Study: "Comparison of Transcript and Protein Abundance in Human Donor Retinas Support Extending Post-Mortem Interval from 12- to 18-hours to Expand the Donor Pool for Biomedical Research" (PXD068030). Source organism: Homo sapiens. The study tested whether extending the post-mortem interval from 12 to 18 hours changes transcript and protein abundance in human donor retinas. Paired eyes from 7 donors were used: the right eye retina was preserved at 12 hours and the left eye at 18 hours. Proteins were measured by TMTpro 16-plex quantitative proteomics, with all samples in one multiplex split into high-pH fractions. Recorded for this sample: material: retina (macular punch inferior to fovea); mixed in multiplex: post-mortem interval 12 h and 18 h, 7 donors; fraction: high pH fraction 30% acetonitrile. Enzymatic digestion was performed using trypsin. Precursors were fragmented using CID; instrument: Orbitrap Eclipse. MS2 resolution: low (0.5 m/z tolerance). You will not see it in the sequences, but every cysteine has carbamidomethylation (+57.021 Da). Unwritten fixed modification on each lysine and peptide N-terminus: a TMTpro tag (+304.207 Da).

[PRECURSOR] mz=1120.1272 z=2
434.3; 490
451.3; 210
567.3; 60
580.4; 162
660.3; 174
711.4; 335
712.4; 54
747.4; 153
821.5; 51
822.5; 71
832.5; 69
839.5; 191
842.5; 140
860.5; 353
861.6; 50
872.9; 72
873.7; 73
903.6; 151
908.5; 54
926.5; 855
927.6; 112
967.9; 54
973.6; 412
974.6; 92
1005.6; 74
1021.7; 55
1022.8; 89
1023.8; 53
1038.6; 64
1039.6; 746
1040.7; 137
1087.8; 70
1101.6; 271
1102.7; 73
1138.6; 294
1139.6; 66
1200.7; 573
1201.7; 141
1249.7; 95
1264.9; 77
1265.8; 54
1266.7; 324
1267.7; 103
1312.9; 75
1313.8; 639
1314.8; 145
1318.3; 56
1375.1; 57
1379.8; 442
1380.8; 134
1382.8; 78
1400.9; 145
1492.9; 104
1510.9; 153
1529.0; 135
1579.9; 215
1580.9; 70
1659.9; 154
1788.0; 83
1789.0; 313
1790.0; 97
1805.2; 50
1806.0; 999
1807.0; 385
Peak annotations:
mz,ion
451.3,y1
580.4,y2
711.4,y3
839.5,y4
926.5,y5
1039.6,y6
1138.6,y7
1266.7,y8
1379.8,y9
1492.9,y10
1579.9,y11
1806.0,y13
903.6,y13 2+
434.3,b1
660.3,b3
747.4,b4
860.5,b5
973.6,b6
1101.6,b7
1200.7,b8
1313.8,b9
1400.9,b10
1529.0,b11
1659.9,b12
1789.0,b13
821.5,y4-H2O
822.5,y4-NH3
908.5,y5-H2O
1021.7,y6-H2O
1249.7,y8-NH3
1788.0,y13-H2O
842.5,b5-H2O
1382.8,b10-H2O
1510.9,b11-H2O
832.5,a5
712.4,y3 M+1
861.6,b5 M+1
927.6,y5 M+1
974.6,b6 M+1
1040.7,y6 M+1
1102.7,b7 M+1
1139.6,y7 M+1
1201.7,b8 M+1
1267.7,y8 M+1
1314.8,b9 M+1
1380.8,y9 M+1
1580.9,y11 M+1
1790.0,b13 M+1
1807.0,y13 M+1
ID: EPESILQVLSQMEK (secure)
Modifications: only the fixed ones
Explained intensity: 92%
Bond coverage: 12 of 13
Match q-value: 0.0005
Species: Homo sapiens
Observed mass: 2238.240 Da
Residues the ladder does not order: P2-E3